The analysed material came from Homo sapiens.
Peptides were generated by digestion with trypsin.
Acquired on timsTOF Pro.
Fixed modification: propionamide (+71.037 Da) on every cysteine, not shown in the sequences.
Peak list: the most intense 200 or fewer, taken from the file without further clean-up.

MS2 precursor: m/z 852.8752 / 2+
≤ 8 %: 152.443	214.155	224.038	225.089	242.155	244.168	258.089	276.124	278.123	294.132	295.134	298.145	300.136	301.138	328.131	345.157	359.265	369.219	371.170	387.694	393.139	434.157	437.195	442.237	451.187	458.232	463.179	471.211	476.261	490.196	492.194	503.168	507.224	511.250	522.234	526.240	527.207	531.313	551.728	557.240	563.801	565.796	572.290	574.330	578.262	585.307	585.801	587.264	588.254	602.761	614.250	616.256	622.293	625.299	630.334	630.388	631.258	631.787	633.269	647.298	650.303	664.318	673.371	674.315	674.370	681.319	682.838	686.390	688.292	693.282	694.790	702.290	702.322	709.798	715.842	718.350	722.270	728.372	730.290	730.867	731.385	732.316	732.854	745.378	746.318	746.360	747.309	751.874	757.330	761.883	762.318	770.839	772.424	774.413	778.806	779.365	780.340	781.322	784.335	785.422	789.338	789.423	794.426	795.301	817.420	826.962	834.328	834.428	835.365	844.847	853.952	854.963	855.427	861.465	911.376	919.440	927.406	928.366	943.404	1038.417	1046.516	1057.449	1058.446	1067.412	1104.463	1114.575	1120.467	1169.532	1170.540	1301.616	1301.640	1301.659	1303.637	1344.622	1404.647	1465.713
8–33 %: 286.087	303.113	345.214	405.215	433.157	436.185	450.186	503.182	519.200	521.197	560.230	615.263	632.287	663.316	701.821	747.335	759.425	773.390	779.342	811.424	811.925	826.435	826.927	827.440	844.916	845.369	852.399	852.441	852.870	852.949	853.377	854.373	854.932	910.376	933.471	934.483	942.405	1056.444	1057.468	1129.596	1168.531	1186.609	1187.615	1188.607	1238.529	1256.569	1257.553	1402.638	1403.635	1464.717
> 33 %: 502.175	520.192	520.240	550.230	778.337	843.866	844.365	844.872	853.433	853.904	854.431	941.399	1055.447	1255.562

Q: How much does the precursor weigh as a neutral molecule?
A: It comes to 1703.736 Da, via (m/z − 1.00728) × 2.

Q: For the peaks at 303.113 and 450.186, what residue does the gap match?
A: Peak-to-peak difference 147.073; matches phenylalanine (F), residue mass 147.068.

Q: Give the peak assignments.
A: 286.09 = b2-NH3; 303.11 = b2; 393.14 = NYD internal; 433.16 = b3-NH3; 434.16 = b3-NH3 M+1; 436.19 = y3; 450.19 = b3; 451.19 = b3 M+1; 471.21 = y7^2+; 519.20 = b4-H2O; 520.19 = b4-NH3; 521.20 = b4-NH3 M+1; 550.23 = y4; 632.29 = b5-H2O; 633.27 = b5-NH3; 650.30 = b5; 663.32 = y5; 664.32 = y5 M+1; 701.82 = y11^2+; 702.32 = y11^2+ M+1; 747.31 = b6-NH3; 778.34 = y6; 779.34 = y6 M+1; 780.34 = y6 M+2; 843.87 = precursor-H2O^2+; 844.37 = precursor-H2O^2+ M+1; 844.87 = precursor-H2O^2+ M+2; 845.37 = precursor-H2O^2+ M+3; 852.87 = precursor^2+; 853.38 = precursor^2+ M+1; 910.38 = b7-NH3; 911.38 = b7-NH3 M+1; 927.41 = b7; 941.40 = y7; 942.41 = y7 M+1; 943.40 = y7 M+2; 1038.42 = y8-NH3; 1055.45 = y8; 1056.44 = y8 M+1; 1057.45 = y8 M+2; 1058.45 = y8 M+3; 1168.53 = y9; 1169.53 = y9 M+1; 1170.54 = y9 M+2; 1238.53 = y10-NH3; 1255.56 = y10; 1256.57 = y10 M+1; 1402.64 = y11

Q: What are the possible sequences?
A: QCFSLNYDLNCDK
Probability: 0.99

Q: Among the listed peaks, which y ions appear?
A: y3, y4, y5, y6, y7, y8, y9, y10 and y11.

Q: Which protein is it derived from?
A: Mitofusin-2 (MFN2, O95140), residues 520 to 532.